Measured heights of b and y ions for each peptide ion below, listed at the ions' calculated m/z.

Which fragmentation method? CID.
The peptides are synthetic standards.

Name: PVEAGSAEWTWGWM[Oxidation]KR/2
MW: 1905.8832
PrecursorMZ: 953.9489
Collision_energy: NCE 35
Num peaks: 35
303.214 4 y2
326.171 9 b3
397.208 12 b4
450.249 10 y3
454.230 7 b5
541.262 10 b6
583.782 6 y8++
612.299 12 b7
636.329 17 y4
648.303 3 y9++
693.350 66 y5
727.338 11 y11++
741.341 34 b8
755.848 17 y12++
791.367 58 y13++
855.888 80 y14++
866.893 20 b15++
879.429 93 y6
905.422 33 y15++
927.421 48 b9
980.477 64 y7
1028.468 16 b10
1166.556 100 y8
1214.548 18 b11
1271.569 7 b12
1295.599 56 y9
1366.636 31 y10
1453.668 25 y11
1457.648 14 b13
1510.690 34 y12
1581.727 23 y13
1604.684 7 b14
1710.769 13 y14
1732.779 24 b15
1809.838 2 y15

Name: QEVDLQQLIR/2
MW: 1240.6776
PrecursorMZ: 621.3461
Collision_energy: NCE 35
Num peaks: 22
175.119 6 y1
258.108 13 b2
288.203 47 y2
329.206 1 y5++
357.177 16 b3
385.748 3 y6++
401.287 49 y3
443.261 5 y7++
472.204 7 b4
492.795 22 y8++
529.346 87 y4
557.317 3 y9++
585.288 14 b5
657.404 100 y5
713.346 10 b6
770.488 41 y6
841.405 6 b7
885.515 73 y7
954.489 10 b8
984.584 48 y8
1067.573 25 b9
1113.626 3 y9

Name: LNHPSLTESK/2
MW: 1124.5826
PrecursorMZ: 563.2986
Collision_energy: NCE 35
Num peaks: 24
228.134 5 b2
234.145 15 y2
275.143 1 b5++
289.163 2 y5++
332.679 1 y6++
363.187 3 y3
365.193 32 b3
381.206 3 y7++
382.208 1 b7++
446.730 1 b8++
449.735 63 y8++
464.235 29 y4
490.246 5 b9++
506.757 64 y9++
549.278 1 b5
577.319 1 y5
662.362 2 b6
664.351 6 y6
761.404 100 y7
763.410 4 b7
892.452 15 b8
898.463 14 y8
979.484 7 b9
1012.506 16 y9

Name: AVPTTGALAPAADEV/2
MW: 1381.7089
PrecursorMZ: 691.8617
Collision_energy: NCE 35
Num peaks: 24
247.129 1 y2
268.166 1 b3
362.156 2 y3
369.213 1 b4
433.193 1 y4
470.261 1 b5
504.230 2 y5
527.282 2 b6
598.320 17 b7
601.283 100 y6
672.320 43 y7
711.404 45 b8
782.441 97 b9
785.404 7 y8
856.441 2 y9
879.493 1 b10
913.463 3 y10
950.531 3 b11
1014.510 4 y11
1021.568 6 b12
1115.558 1 y12
1136.595 2 b13
1212.611 1 y13
1265.637 2 b14

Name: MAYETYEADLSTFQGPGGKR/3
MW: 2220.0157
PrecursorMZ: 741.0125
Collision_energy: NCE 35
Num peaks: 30
257.658 1 y5++
286.169 2 y6++
303.214 1 y2
360.235 1 y3
366.148 16 b3
417.257 1 y4
474.257 1 y9++
495.191 14 b4
514.310 2 y5
517.773 2 y10++
571.331 3 y6
574.315 8 y11++
596.238 8 b5
631.828 3 y12++
699.390 3 y7
731.868 19 y14++
759.302 4 b6
813.400 79 y15++
846.458 3 y8
888.344 3 b7
928.445 100 y17++
947.506 2 y9
959.382 3 b8
1034.538 1 y10
1045.495 80 y19++
1074.408 1 b9
1147.622 3 y11
1187.493 1 b10
1262.649 1 y12
1274.525 1 b11

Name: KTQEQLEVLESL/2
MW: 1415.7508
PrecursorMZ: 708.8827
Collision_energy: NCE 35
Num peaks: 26
219.134 11 y2
230.150 1 b2
348.177 11 y3
358.208 2 b3
364.701 1 b6++
429.222 2 b7++
461.261 20 y4
478.756 6 b8++
487.251 5 b4
535.298 15 b9++
560.329 15 y5
599.819 63 b10++
615.310 8 b5
643.335 100 b11++
689.372 11 y6
728.394 17 b6
802.456 6 y7
857.436 27 b7
930.514 3 y8
956.505 79 b8
1059.557 2 y9
1069.589 55 b9
1187.615 1 y10
1198.631 46 b10
1285.663 1 b11
1288.663 1 y11

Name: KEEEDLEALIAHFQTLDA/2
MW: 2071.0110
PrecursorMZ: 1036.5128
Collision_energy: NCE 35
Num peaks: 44
318.166 1 y3
387.187 1 b3
419.214 1 y4
508.264 1 y9++
516.230 1 b4
529.256 1 b9++
547.272 2 y5
600.325 1 y11++
621.317 1 b11++
631.257 9 b5
664.846 1 y12++
689.846 2 b12++
694.341 4 y6
721.388 1 y13++
744.341 6 b6
763.380 3 b13++
827.410 15 b14++
831.400 20 y7
843.423 1 y15++
873.384 13 b7
877.933 19 b15++
902.437 37 y8
907.944 1 y16++
934.475 45 b16++
944.421 14 b8
972.465 1 y17++
991.989 100 b17++
1015.521 21 y9
1057.505 22 b9
1128.605 14 y10
1170.589 44 b10
1199.642 15 y11
1241.626 20 b11
1328.684 8 y12
1378.685 17 b12
1441.769 12 y13
1525.753 10 b13
1556.796 4 y14
1653.812 3 b14
1685.838 2 y15
1754.859 1 b15
1814.881 2 y16
1867.944 1 b16
1943.923 1 y17

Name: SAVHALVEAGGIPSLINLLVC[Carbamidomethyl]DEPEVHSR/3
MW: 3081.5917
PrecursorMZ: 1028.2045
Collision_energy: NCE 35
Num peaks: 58
314.164 2 y5++
339.700 2 b7++
395.204 7 b4
399.210 19 y3
404.222 1 b8++
427.212 3 y7++
466.241 32 b5
468.251 4 b10++
484.725 7 y8++
498.278 9 y4
553.304 9 b12++
564.741 4 y9++
579.325 45 b6
614.275 11 y10++
627.321 10 y5
645.346 4 b14++
670.817 8 y11++
678.393 58 b7
701.888 6 b15++
724.374 61 y6
727.359 12 y12++
784.380 8 y13++
807.436 53 b8
815.452 10 b17++
853.416 50 y7
871.994 39 b18++
878.473 79 b9
928.536 13 b19++
935.495 38 b10
968.443 29 y8
992.516 54 b11
1046.049 9 y18++
1058.085 6 b21++
1105.600 100 b12
1115.599 10 b22++
1128.474 76 y9
1202.653 4 b13
1227.542 69 y10
1228.646 40 b24++
1289.685 3 b14
1293.168 8 b25++
1340.626 29 y11
1342.702 20 b26++
1411.231 5 b27++
1413.234 11 y26++
1453.710 12 y12
1454.747 11 b28++
1462.769 6 y27++
1515.853 9 b16
1567.753 16 y13
1629.896 5 b17
1680.837 4 y14
1742.980 3 b18
1793.921 1 y15
1856.064 2 b19
1880.953 1 y16
1955.132 3 b20
1978.006 10 y17

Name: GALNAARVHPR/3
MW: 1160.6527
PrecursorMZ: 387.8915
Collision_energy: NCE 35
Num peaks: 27
129.066 4 b2
136.589 1 y2++
175.119 3 y1
205.119 1 y3++
242.150 3 b3
272.172 6 y2
327.688 1 b7++
332.704 1 y5++
356.193 2 b4
368.222 16 y6++
377.222 2 b8++
403.741 23 y7++
409.231 14 y3
427.230 1 b5
445.751 7 b9++
460.762 78 y8++
494.278 1 b10++
498.267 1 b6
508.299 1 y4
517.304 100 y9++
552.823 1 y10++
654.368 1 b7
664.400 1 y5
735.437 1 y6
753.437 1 b8
806.474 1 y7
890.495 1 b9

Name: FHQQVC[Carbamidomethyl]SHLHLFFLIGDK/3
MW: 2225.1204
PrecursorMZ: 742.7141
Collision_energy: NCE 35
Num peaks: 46
207.100 1 b3++
262.140 3 y2
271.130 1 b4++
273.168 1 y5++
285.135 49 b2
319.161 6 y3
413.193 14 b3
432.245 8 y4
444.195 2 b7++
512.725 9 b8++
541.252 9 b4
545.308 14 y9++
545.329 14 y5
569.267 10 b9++
601.850 8 y10++
637.796 12 b10++
640.320 10 b5
670.380 11 y11++
692.398 15 y6
694.338 40 b11++
713.896 6 y12++
767.872 11 b12++
793.911 19 y13++
800.351 3 b6
839.466 20 y7
841.406 13 b13++
843.445 20 y14++
887.383 3 b7
897.948 14 b14++
907.475 34 y15++
952.550 22 y8
954.491 28 b15++
971.504 100 y16++
983.001 7 b16++
1024.442 4 b8
1040.033 4 y17++
1040.515 19 b17++
1089.609 25 y9
1137.526 6 b9
1202.693 3 y10
1274.585 1 b10
1339.752 3 y11
1387.669 1 b11
1426.784 1 y12
1534.737 1 b12
1685.883 1 y14

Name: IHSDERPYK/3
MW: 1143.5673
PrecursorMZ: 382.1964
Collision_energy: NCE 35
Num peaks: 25
126.079 1 b2++
147.113 1 y1
155.592 1 y2++
169.595 1 b3++
204.118 1 y3++
227.108 1 b4++
251.150 10 b2
282.169 2 y4++
310.176 1 y2
338.182 7 b3
346.690 100 y5++
369.680 1 b6++
407.229 1 y3
418.206 1 b7++
447.719 14 y7++
453.209 35 b4
499.738 3 b8++
516.249 6 y8++
563.330 1 y4
582.252 1 b5
692.373 1 y5
738.353 1 b6
807.400 1 y6
835.406 1 b7
894.432 1 y7